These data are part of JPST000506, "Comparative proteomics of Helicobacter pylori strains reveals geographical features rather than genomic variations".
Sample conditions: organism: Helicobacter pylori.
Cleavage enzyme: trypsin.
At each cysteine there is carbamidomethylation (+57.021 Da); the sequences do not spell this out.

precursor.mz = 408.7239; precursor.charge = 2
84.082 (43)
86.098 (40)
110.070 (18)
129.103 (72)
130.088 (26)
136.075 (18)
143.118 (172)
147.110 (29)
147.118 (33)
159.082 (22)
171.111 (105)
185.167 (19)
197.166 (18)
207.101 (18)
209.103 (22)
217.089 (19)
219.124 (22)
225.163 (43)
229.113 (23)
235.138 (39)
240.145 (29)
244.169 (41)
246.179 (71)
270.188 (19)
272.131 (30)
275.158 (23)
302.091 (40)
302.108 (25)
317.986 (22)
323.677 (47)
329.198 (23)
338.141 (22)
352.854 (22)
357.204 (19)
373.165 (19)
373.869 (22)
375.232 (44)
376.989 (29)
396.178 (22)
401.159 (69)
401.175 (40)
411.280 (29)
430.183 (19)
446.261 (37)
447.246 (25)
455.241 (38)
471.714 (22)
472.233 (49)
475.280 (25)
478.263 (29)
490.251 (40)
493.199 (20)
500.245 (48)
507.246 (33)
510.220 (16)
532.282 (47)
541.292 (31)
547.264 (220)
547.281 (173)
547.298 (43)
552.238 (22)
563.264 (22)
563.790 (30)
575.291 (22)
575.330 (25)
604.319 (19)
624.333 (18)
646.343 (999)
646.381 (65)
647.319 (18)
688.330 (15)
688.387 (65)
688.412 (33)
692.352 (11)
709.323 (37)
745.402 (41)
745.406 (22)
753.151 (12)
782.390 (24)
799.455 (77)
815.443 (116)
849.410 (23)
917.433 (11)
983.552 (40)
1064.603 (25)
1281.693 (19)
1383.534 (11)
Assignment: AVVGDEVK
Match confidence: near certain, 99%
Next best: none
Mods: none
Monoisotopic mass: 815.4389 Da
Intensity explained: 49%
Bonds covered: 7 of 7
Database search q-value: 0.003
Precursor neutral mass: 815.433 Da
Specificity: one end was not made by the enzyme
Marked peaks: 147.110 [y1] | 246.179 [y2] | 375.232 [y3] | 490.251 [y4] | 547.264 [y5] | 646.343 [y6] | 323.677 [y6++] | 745.406 [y7] | 171.111 [b2] | 270.188 [b3] | 129.103 [y1-H2O] | 130.088 [y1-NH3] | 357.204 [y3-H2O] | 472.233 [y4-H2O] | 143.118 [a2] | 229.113 [internal EV] | 401.159 [internal VGDE] | 84.082 [imm. K-NH3]